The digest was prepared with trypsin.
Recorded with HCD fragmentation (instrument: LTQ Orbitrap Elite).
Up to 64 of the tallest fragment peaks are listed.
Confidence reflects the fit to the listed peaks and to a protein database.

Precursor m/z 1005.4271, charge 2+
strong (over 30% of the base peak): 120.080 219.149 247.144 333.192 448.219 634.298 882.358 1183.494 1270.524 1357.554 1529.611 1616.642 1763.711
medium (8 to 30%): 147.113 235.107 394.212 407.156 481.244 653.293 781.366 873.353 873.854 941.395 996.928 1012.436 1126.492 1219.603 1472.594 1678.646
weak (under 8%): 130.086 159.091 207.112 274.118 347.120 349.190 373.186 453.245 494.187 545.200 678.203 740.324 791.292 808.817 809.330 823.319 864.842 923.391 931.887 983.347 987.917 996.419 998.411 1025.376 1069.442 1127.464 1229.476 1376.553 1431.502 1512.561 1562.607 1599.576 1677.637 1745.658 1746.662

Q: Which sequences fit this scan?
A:
- FVFSGDSSGNAC(cam)FWDWK [0.99]

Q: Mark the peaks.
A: 147.113 y1, 333.192 y2, 448.219 y3, 634.298 y4, 781.366 y5, 941.395 y6, 1012.436 y7, 1183.494 y9, 1270.524 y10, 1357.554 y11, 1472.594 y12, 1529.611 y13, 1616.642 y14, 808.817 y14^2+, 1763.711 y15, 882.358 y15^2+, 931.887 y16^2+, 247.144 b2, 394.212 b3, 481.244 b4, 653.293 b6, 740.324 b7, 998.411 b10, 1229.476 b12, 1376.553 b13, 130.086 y1-NH3, 923.391 y6-H2O, 873.353 y15-H2O^2+, 873.854 y15-NH3^2+, 219.149 a2, 996.419 parent-H2O^2+, 207.112 internal FS-CO, 235.107 internal FS, 347.120 internal SGDS, 407.156 internal FSGD, 494.187 internal C(cam)FW, 120.080 Imm-F, 159.091 Imm-W, 996.928 parent-H2O^2+ 13C

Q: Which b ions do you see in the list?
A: b2, b3, b4, b6, b7, b10, b12 and b13.